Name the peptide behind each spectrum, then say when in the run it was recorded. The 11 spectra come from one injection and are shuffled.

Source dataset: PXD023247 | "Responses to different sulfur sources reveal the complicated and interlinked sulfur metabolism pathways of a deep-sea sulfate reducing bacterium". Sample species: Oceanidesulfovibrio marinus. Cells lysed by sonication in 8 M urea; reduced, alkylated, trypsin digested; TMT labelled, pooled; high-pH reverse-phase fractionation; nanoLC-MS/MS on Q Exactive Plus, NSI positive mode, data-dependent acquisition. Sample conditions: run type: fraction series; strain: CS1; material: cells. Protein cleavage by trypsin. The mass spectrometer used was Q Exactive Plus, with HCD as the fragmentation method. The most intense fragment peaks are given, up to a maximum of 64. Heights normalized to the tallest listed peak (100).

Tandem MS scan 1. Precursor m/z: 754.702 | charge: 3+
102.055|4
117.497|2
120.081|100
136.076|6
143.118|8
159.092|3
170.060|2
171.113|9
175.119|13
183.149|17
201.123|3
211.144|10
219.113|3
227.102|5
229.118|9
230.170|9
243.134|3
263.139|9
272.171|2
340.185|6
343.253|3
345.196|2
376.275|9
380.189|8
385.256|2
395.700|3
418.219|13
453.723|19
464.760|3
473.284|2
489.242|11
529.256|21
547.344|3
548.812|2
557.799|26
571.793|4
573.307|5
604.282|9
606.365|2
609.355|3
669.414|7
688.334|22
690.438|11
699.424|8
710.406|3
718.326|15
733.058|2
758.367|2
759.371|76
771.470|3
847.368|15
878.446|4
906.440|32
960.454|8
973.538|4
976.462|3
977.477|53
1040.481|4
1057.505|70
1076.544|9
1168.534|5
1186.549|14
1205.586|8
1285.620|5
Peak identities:
175.119	y1
418.219	y3
604.282	y5
718.326	y6
847.368	y7
960.454	y8
1057.505	y9
529.256	y9++
1186.549	y10
1285.620	y11
345.196	b1
573.307	b3
688.334	b4
759.371	b5
906.440	b6
977.477	b7
1076.544	b8
1205.586	b9
1040.481	y9-NH3
1168.534	y10-H2O
878.446	a6
143.118	AV-CO internal
171.113	AV internal
183.149	PL-CO internal
201.123	LD-CO internal
211.144	PL internal
219.113	AF internal
227.102	EP internal
229.118	LD internal
243.134	LE internal
340.185	EPL internal
102.055	immonium E
120.081	immonium F
159.092	immonium W
230.170	whole tag
Sequences that fit: {"[TMT6plex]-DLDDAFAVEPLENGEGWR": "near certain"}
Retention time: 49.4 min

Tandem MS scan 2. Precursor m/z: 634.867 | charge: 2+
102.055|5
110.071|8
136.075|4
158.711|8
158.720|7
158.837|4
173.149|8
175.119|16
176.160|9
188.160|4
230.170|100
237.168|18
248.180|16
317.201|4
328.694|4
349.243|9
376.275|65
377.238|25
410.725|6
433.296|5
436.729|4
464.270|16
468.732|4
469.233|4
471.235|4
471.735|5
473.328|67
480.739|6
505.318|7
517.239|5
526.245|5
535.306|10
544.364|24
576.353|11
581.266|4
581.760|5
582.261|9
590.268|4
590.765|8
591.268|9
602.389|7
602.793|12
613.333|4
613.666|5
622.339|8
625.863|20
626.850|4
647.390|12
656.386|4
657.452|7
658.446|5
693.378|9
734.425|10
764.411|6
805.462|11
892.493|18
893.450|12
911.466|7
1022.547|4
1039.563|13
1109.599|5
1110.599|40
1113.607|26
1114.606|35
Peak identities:
376.275	y1
505.318	y2
576.353	y3
647.390	y4
734.425	y5
805.462	y6
892.493	y7
377.238	b1
464.270	b2
535.306	b3
622.339	b4
693.378	b5
764.411	b6
893.450	b7
349.243	a1
625.863	prec-H2O++
102.055	immonium E
230.170	whole tag
Sequences that fit: {"[TMT6plex]-FSASAAEK[TMT6plex]": "near certain"}
Retention time: 22.9 min

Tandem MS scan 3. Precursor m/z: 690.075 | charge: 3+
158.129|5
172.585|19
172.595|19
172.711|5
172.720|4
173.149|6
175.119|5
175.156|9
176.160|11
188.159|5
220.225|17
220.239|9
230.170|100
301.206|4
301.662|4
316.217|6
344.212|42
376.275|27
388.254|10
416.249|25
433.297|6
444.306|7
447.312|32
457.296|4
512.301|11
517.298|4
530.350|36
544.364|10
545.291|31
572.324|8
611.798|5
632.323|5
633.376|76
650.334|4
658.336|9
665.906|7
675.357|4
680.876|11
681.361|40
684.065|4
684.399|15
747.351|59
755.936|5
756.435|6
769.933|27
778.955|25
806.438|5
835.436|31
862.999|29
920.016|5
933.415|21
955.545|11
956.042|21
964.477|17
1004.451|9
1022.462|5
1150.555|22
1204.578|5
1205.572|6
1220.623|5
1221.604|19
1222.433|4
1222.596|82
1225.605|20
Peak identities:
376.275	y1
433.297	y2
530.350	y3
444.306	y4++
544.364	y6++
665.906	y8++
778.955	y10++
862.999	y12++
344.212	b1
512.301	b3
769.933	b10++
316.217	a1
684.065	prec-H2O+++
684.399	prec-NH3+++
230.170	whole tag
Sequences that fit: {"[TMT6plex]-NPAPENESLK[TMT6plex]PGK[TMT6plex]": "near certain"}
Retention time: 21.8 min

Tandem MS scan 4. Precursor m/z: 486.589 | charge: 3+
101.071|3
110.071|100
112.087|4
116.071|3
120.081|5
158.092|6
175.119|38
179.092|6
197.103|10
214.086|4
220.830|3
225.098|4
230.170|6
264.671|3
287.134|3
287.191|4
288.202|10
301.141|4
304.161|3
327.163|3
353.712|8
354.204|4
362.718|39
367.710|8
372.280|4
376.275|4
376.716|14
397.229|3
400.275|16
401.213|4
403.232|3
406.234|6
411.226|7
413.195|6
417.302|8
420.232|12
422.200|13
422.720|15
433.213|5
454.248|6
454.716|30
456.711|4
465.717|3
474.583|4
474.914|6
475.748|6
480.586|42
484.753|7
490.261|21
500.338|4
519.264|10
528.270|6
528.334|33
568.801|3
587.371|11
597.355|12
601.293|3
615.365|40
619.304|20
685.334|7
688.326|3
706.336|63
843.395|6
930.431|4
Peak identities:
175.119	y1
304.161	y2
403.232	y3
490.261	y4
619.304	y5
706.336	y6
843.395	y7
422.200	y7++
930.431	y8
465.717	y8++
287.191	b1
400.275	b2
528.334	b3
615.365	b4
376.716	b5++
420.232	b6++
484.753	b7++
528.270	b8++
158.092	y1-NH3
287.134	y2-NH3
601.293	y5-H2O
688.326	y6-H2O
413.195	y7-H2O++
456.711	y8-H2O++
597.355	b4-H2O
367.710	b5-H2O++
411.226	b6-H2O++
475.748	b7-H2O++
519.264	b8-H2O++
568.801	b9-H2O++
372.280	a2
500.338	a3
587.371	a4
480.586	prec-H2O+++
197.103	SH-CO internal
225.098	SH internal
101.071	immonium Q
110.071	immonium H
112.087	immonium R-NH3
230.170	whole tag
Sequences that fit: {"[TMT6plex]-GLQSHSESVER": "near certain"}
Retention time: 8.4 min

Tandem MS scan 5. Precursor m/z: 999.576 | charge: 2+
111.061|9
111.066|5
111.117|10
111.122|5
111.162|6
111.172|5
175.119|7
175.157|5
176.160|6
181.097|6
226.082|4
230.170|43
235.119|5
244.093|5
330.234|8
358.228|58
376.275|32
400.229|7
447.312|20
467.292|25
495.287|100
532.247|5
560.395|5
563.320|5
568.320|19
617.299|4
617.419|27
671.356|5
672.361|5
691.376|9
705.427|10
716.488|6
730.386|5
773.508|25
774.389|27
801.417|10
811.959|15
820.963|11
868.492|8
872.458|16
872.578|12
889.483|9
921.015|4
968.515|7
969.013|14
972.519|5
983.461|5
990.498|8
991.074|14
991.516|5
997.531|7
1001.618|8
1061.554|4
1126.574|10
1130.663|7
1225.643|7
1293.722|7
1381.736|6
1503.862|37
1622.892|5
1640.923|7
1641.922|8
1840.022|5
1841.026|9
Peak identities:
376.275	y1
447.312	y2
560.395	y3
617.419	y4
716.488	y5
773.508	y6
872.578	y7
1001.618	y8
1130.663	y9
1293.722	y10
1503.862	y12
1640.923	y13
820.963	y13++
358.228	b1
495.287	b2
705.427	b4
868.492	b5
997.531	b6
1126.574	b7
1225.643	b8
1381.736	b10
691.376	b10++
811.959	y13-H2O++
330.234	a1
467.292	a2
235.119	HP internal
230.170	whole tag
1641.922	y13 M+1
Sequences that fit: {"[TMT6plex]-QHPLYEEVGVGLAK[TMT6plex]": "near certain"}
Retention time: 35.6 min

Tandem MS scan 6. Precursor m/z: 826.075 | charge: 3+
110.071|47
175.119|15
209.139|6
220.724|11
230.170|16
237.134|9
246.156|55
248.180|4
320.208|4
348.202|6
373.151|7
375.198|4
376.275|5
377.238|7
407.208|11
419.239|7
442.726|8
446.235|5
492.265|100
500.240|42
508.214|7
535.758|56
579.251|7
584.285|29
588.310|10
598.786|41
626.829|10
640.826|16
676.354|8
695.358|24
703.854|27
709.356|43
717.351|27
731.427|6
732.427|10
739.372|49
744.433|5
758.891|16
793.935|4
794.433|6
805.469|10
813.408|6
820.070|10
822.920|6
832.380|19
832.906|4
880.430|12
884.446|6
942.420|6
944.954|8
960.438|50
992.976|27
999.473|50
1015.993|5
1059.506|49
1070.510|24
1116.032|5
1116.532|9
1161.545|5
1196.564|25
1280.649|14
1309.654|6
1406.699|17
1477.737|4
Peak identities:
175.119	y1
246.156	y2
375.198	y3
446.235	y4
588.310	y6
717.351	y7
832.380	y8
960.438	y9
1059.506	y10
1196.564	y11
598.786	y11++
1309.654	y12
1406.699	y13
703.854	y13++
1477.737	y14
739.372	y14++
992.976	y19++
377.238	b1
492.265	b2
676.354	b4
813.408	b5
407.208	b5++
884.446	b6
442.726	b6++
999.473	b7
500.240	b7++
1070.510	b8
535.758	b8++
584.285	b9++
1280.649	b10
640.826	b10++
709.356	b11++
758.891	b12++
822.920	b13++
880.430	b14++
944.954	b15++
1015.993	b17++
1116.032	b19++
942.420	y9-H2O
820.070	prec-H2O+++
209.139	HV-CO internal
237.134	HV internal
348.202	PLH internal
419.239	APLH internal
508.214	PSHAD internal
579.251	PSHADA internal
110.071	immonium H
230.170	whole tag
1116.532	b19++ M+1
Sequences that fit: {"[TMT6plex]-FDPSHADAPLHVQDEAAAEAR": "near certain"}
Retention time: 28.3 min

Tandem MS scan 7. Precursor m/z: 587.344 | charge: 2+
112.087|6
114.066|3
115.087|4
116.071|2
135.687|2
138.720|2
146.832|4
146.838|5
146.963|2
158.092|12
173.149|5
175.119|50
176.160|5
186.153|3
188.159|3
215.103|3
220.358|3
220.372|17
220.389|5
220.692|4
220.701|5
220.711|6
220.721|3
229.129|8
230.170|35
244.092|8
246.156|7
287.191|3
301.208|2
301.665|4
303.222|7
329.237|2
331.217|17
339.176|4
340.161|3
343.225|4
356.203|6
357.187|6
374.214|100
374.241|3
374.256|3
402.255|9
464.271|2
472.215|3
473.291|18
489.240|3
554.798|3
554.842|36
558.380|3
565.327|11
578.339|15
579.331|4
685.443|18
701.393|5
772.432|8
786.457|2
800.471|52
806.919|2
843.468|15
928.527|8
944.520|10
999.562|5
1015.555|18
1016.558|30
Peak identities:
175.119	y1
246.156	y2
374.214	y3
489.240	y4
701.393	y6
772.432	y7
843.468	y8
331.217	b1
402.255	b2
473.291	b3
685.443	b5
800.471	b6
928.527	b7
999.562	b8
158.092	y1-NH3
229.129	y2-NH3
356.203	y3-H2O
357.187	y3-NH3
472.215	y4-NH3
303.222	a1
374.256	a2
578.339	prec-H2O++
215.103	VD internal
244.092	DQ internal
112.087	immonium R-NH3
230.170	whole tag
Sequences that fit: {"[TMT6plex]-TAALVDQAR": "near certain"}
Retention time: 19.9 min

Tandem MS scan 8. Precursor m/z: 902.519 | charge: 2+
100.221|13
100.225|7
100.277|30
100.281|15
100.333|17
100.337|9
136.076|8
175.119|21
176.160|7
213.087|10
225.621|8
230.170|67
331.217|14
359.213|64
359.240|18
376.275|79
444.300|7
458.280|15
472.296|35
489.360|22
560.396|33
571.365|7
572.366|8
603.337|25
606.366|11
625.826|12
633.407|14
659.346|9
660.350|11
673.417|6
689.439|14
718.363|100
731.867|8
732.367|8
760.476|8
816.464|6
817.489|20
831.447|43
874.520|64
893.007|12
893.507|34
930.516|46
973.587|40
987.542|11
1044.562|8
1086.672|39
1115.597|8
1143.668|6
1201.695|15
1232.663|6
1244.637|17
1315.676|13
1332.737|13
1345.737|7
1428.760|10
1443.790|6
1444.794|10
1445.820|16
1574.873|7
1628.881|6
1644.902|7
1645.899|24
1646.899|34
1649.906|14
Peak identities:
376.275	y1
489.360	y2
560.396	y3
689.439	y4
760.476	y5
874.520	y7
973.587	y8
1086.672	y9
1201.695	y10
1332.737	y11
1445.820	y12
359.213	b1
472.296	b2
603.337	b3
718.363	b4
831.447	b5
930.516	b6
987.542	b7
1044.562	b8
1115.597	b9
1244.637	b10
1315.676	b11
1428.760	b12
331.217	a1
444.300	a2
893.507	prec-H2O++
230.170	whole tag
Sequences that fit: {"[TMT6plex]-ELMDIVGGAEALK[TMT6plex]": "near certain"}
Retention time: 51.7 min

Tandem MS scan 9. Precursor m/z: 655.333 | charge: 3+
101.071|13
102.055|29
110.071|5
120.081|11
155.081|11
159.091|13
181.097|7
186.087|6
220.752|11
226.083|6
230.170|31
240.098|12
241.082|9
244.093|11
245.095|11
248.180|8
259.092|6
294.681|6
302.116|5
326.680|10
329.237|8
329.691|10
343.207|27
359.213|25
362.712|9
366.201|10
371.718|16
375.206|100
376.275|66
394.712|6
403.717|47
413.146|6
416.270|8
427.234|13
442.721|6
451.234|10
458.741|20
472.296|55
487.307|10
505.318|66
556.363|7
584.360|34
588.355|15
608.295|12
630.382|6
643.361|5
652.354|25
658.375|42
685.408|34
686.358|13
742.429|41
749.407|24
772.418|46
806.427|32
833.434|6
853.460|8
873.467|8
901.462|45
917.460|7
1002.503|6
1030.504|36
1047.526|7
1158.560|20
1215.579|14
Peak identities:
376.275	y1
505.318	y2
652.354	y3
326.680	y3++
749.407	y4
375.206	y4++
806.427	y5
403.717	y5++
359.213	b1
472.296	b2
658.375	b3
772.418	b4
901.462	b5
1030.504	b6
1158.560	b7
1215.579	b8
487.307	y2-H2O
588.355	y3-CH4SO
294.681	y3-CH4SO++
685.408	y4-CH4SO
343.207	y4-CH4SO++
366.201	y4-H2O++
742.429	y5-CH4SO
371.718	y5-CH4SO++
394.712	y5-H2O++
917.460	y6-NH3
458.741	y6-H2O++
630.382	a3
873.467	a5
1002.503	a6
155.081	GP internal
186.087	QG internal
226.083	NE-H2O internal
241.082	EE-H2O internal
244.093	NE internal
245.095	PM[Oxidation] internal
259.092	EE internal
302.116	GPM[Oxidation] internal
101.071	immonium Q
102.055	immonium E
159.091	immonium W
230.170	whole tag
Sequences that fit: {"[TMT6plex]-ELWNEEQGPM[Oxidation]EK[TMT6plex]": "near certain"}
Retention time: 31.3 min

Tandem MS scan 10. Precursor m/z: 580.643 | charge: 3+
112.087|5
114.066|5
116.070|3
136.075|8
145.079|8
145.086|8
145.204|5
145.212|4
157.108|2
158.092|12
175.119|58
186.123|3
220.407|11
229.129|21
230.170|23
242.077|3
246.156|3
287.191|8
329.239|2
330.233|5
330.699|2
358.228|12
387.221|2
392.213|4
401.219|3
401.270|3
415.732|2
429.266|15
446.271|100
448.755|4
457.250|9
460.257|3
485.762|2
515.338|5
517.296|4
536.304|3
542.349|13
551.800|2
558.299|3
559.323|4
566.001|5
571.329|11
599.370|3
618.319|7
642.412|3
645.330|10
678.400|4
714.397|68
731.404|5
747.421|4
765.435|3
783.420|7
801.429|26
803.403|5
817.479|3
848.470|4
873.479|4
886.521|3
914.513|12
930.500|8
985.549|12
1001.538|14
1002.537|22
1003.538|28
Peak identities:
175.119	y1
457.250	y4
229.129	y4++
558.299	y5
645.330	y6
803.403	y8
329.239	b1
515.338	b3
678.400	b4
765.435	b5
157.108	y1-H2O
158.092	y1-NH3
747.421	b5-H2O
848.470	b6-H2O
112.087	immonium R-NH3
136.075	immonium Y
230.170	whole tag
Sequences that fit: {"[TMT6plex]-VVSYSTASASTPGQR": "near certain"}
Likely interfering peptide: [TMT6plex]-GAALGDSIAR, charge 2, m/z 580.34; its peaks: y2 246.156, b2 358.228, b3 429.266, y4 446.271, b4 542.349, b5 599.370, y6 618.319, b6 714.397, y7 731.404, b7 801.429, y9 873.479, b8 914.513, b9 985.549
Retention time: 20.9 min

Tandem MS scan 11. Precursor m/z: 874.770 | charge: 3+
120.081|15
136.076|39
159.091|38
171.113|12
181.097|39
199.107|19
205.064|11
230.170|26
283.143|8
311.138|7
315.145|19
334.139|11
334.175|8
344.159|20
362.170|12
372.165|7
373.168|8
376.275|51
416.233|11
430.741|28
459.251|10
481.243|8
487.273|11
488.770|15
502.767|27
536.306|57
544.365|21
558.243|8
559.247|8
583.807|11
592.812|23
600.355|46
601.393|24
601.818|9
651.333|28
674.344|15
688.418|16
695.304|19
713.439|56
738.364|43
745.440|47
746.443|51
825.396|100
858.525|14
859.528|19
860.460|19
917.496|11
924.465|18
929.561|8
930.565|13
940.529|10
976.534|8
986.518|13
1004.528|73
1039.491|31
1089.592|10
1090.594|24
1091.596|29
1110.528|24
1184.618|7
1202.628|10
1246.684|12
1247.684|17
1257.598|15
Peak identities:
376.275	y1
536.306	y2
651.333	y3
738.364	y4
825.396	y5
924.465	y6
1039.491	y7
1110.528	y8
1257.598	y9
416.233	b2
487.273	b3
600.355	b4
713.439	b5
917.496	b7
1004.528	b8
1202.628	b10
940.529	b8-CH4SO
986.518	b8-H2O
1184.618	b10-H2O
976.534	a8
171.113	PT-CO internal
181.097	PT-H2O internal
199.107	PT internal
205.064	M[Oxidation]G internal
283.143	YF-CO internal
311.138	YF internal
334.139	FAD internal
344.159	PTY-H2O internal
362.170	PTY internal
373.168	ADVS internal
695.304	PTYFAD internal
120.081	immonium F
136.076	immonium Y
230.170	whole tag
Sequences that fit: {"[TMT6plex]-ADAIIM[Oxidation]GSPTYFADVSSDC[Carbamidomethyl]K[TMT6plex]": "near certain"}
Retention time: 45.2 min